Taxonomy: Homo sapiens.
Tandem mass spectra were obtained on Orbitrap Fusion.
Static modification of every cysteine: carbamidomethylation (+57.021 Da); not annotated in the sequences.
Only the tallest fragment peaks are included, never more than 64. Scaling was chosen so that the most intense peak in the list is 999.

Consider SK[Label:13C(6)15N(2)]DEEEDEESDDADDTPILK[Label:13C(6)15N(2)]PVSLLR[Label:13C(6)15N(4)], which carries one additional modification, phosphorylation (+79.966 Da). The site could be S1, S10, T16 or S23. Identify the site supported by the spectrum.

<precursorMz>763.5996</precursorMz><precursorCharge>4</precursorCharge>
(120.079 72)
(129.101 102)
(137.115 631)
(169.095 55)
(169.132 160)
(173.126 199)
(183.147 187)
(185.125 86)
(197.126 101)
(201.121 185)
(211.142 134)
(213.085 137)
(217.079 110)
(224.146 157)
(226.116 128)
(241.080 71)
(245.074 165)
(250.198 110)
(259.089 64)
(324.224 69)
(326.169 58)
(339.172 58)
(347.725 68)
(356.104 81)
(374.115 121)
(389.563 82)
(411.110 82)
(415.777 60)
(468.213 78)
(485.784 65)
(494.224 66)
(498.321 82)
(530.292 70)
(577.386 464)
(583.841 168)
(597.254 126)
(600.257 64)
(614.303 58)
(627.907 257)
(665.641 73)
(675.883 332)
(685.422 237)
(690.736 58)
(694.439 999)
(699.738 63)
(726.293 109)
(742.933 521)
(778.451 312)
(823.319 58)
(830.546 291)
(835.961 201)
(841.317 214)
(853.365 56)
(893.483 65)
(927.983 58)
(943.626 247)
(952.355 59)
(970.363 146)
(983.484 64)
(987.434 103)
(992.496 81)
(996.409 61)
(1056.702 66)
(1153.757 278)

Modification at S10 explains y11^2+ at 627.907, y13^2+ at 742.933 and y14^2+ at 778.451; modification at T16 does not. When tested against b2 at 224.146, b7 at 841.317 and b8 at 970.363, the placement at S10 holds and the placement at S1 does not. Ion evidence (y10^2+ at 577.386, y6 at 694.439 and y13^2+ at 742.933) fits S10, not S23. It sits on S10: SK[Label:13C(6)15N(2)]DEEEDEES[Phospho]DDADDTPILK[Label:13C(6)15N(2)]PVSLLR[Label:13C(6)15N(4)].

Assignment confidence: high
Identified fragments: y1 +R[Label:13C(6)15N(4)] 185.125, y4 +SLL 498.321, y6 +PV 694.439, y6^2+ 347.725, y7 +K[Label:13C(6)15N(2)] 830.546, y7^2+ 415.777, y8 +L 943.626, y9 +I 1056.702, y10 +P 1153.757, y10^2+ 577.386, y11^2+ +T 627.907, y12^2+ +D 685.422, y13^2+ +D 742.933, y14^2+ +A 778.451, y15^2+ +D 835.961, y16^2+ +D 893.483, b2 +SK[Label:13C(6)15N(2)] 224.146, b3 +D 339.172, b4 +E 468.213, b5 +E 597.254, b6 +E 726.293, b7 +D 841.317, b8 +E 970.363, y17-98^2+ 927.983, y18-98^2+ 992.496, b7-18 823.319, b8-18 952.355, b12-98^2+ 699.738, internal-PV-28 169.132, internal-SL-28 173.126, internal-PI-28 183.147, internal-PV 197.126, internal-SL 201.121, internal-PI 211.142, internal-DT 217.079, internal-EE-18 241.080, internal-DE 245.074, internal-LK[Label:13C(6)15N(2)] 250.198, internal-EE 259.089, internal-PIL 324.224, internal-DEE-18 356.104, internal-DEE 374.115